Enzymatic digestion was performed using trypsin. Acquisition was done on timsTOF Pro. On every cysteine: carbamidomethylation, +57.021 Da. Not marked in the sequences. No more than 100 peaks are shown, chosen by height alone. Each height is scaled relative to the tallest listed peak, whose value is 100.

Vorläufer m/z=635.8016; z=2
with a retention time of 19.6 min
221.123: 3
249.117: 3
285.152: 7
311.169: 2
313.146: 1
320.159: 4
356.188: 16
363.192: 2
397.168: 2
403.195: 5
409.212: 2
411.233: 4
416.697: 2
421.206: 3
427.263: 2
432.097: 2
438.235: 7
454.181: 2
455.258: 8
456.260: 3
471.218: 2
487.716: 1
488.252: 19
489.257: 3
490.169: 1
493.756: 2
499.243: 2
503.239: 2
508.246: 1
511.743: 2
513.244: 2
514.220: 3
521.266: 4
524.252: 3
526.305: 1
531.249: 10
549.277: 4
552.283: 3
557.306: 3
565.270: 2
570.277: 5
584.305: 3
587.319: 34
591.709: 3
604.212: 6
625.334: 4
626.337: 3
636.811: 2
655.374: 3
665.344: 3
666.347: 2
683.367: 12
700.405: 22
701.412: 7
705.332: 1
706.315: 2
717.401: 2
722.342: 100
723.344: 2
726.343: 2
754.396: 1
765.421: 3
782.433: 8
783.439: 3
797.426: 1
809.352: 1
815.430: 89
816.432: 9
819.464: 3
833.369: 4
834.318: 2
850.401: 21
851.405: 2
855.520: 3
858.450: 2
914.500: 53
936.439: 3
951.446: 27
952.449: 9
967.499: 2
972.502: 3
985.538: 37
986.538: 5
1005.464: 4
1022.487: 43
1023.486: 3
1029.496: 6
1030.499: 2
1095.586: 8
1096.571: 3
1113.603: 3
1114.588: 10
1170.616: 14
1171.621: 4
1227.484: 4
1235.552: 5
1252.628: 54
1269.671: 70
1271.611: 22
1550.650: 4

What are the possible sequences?
1. TFATQPTDSFR (prob. 99%)

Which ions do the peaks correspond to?
y6	722.342
y9	1022.487
y8	951.446
y7	850.401
b5-18	531.249
y8 iso1	952.449
b4-18	403.195
y7-17	833.369
b3	320.159
y9-17	1005.464
a2	221.123
y9 iso1	1023.486
b4	421.206
y4	524.252
y9(2+)	511.743
y9-17(2+)	503.239
y3	409.212
y7 iso1	851.405
y6 iso1	723.344
y7-18(2+)	416.697
y5(2+)	313.146

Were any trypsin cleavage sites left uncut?
None present.

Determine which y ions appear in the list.
y3, y4, y5, y6, y7, y8 and y9.